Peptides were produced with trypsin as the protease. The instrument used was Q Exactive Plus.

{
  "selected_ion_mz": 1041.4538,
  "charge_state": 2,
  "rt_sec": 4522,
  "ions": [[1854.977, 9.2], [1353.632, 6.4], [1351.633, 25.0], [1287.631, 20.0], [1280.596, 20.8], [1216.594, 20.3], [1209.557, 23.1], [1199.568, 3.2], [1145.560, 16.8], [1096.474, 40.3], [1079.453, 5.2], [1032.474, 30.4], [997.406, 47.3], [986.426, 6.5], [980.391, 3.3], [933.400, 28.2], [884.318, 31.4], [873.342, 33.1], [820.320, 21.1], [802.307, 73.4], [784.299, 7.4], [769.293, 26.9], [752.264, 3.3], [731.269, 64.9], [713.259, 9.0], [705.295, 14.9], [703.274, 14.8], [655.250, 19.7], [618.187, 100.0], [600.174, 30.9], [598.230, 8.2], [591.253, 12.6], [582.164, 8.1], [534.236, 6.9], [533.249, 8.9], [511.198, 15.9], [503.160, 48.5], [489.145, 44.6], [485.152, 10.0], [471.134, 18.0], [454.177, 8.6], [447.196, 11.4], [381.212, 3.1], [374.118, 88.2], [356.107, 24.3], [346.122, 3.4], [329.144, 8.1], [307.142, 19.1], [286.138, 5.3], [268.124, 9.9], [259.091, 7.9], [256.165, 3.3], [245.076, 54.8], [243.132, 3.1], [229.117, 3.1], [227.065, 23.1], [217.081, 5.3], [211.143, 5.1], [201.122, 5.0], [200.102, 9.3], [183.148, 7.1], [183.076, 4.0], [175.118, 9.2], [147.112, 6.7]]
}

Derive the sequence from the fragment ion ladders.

Since the precursor at m/z 1041.4538 has charge 2+, its neutral mass is 2080.893 Da.

The y series is read from the C-terminus and starts from water plus a proton (19.018):
y1 147.112: +128.094 = K
y2 307.142: +160.030 = C(+57.02)
y3 454.177: +147.035 = M(+15.99)
y4 511.198: +57.021 = G
y5 598.230: +87.032 = S
y6 655.250: +57.020 = G
y7 769.293: +114.043 = N
y8 884.318: +115.025 = D
y9 997.406: +113.088 = L/I
y10 1096.474: +99.068 = V
y11 1209.557: +113.083 = L/I
y12 1280.596: +71.039 = A
y13 1351.633: +71.037 = A
Intact peptide (MH+) less the final y ion: 730.27 = a gap, not read here

b series, read from the N-terminus, starting from a proton (1.007):
b2 245.076: +244.069 = tentatively D + E, or M(+15.99) + P, order unknown
b3 374.118: +129.042 = E
b4 503.160: +129.042 = E
b5 618.187: +115.027 = D
b6 731.269: +113.082 = L/I
b7 802.307: +71.038 = A
b8 873.342: +71.035 = A
b9 986.426: +113.084 = L/I

Result: (244.069 Da)EEDLAALVLDNGSGM(+15.99)C(+57.02)K, incomplete where a mass is shown. Any L could be I.

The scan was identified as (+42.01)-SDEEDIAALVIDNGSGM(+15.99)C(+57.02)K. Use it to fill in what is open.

(+42.01)-SD weighs 244.070, for the gap of 244.069.
Total: 2080.893 Da calculated, 2080.893 Da from the precursor.

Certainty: 99%
Interpreted peaks:
y1 147.112
DI-CO internal 201.122
a2 217.081
b2-H2O 227.065
DI internal 229.117
b2 245.076
IAA internal 256.165
EE internal 259.091
y2 307.142
a3 346.122
b3-H2O 356.107
b3 374.118
y3 454.177
b4-H2O 485.152
DEED internal 489.145
b4 503.160
y4 511.198
y6-CH4SO 591.253
y5 598.230
b5-H2O 600.174
b5 618.187
y6 655.250
a6 703.274
y7-CH4SO 705.295
b6-H2O 713.259
b6 731.269
y7-NH3 752.264
y7 769.293
b7-H2O 784.299
b7 802.307
y8-CH4SO 820.320
b8 873.342
y8 884.318
y9-CH4SO 933.400
b9 986.426
y9 997.406
y10-CH4SO 1032.474
y10-NH3 1079.453
y10 1096.474
y11-CH4SO 1145.560
y11 1209.557
y12-CH4SO 1216.594
y12 1280.596
y13-CH4SO 1287.631
y13 1351.633